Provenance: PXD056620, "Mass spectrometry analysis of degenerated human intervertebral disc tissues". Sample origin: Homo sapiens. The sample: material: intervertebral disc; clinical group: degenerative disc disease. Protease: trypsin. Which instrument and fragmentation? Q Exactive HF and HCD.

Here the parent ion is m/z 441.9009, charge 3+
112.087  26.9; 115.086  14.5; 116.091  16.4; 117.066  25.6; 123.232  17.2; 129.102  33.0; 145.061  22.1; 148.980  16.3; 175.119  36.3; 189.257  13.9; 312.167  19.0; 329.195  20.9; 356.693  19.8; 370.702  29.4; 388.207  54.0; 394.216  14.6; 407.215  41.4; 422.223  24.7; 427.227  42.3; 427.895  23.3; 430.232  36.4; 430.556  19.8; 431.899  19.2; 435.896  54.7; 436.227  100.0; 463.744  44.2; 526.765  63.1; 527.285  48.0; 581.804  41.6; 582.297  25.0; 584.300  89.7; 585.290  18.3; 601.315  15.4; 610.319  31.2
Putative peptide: SGPRGERGPTGPR [99%]
Mods: none
Molecular formula: C53H90N22O18
Calculated monoisotopic mass: 1322.6803 Da
Mass error: +0.4 ppm
Intensity explained: 48%
Bond coverage: 6 of 12
Protein match: Collagen alpha-2(XI) chain (COL11A2, P13942)
Species: Homo sapiens
Order taken from the database: S1-G2, P3-R4, G5-G8, P9-T10
Peak labels: 112.087 [R-NH3 immonium], 117.066 [a2+], 145.061 [b2+], 175.119 [y1+], 312.167 [y3-NH3+], 329.195 [y3+], 435.896 [precursor-H2O+++], 436.227 [precursor-NH3+++], 463.744 [y9++], 526.765 [b11++], 527.285 [y5+], 581.804 [y11-NH3++], 610.319 [y12-NH3++]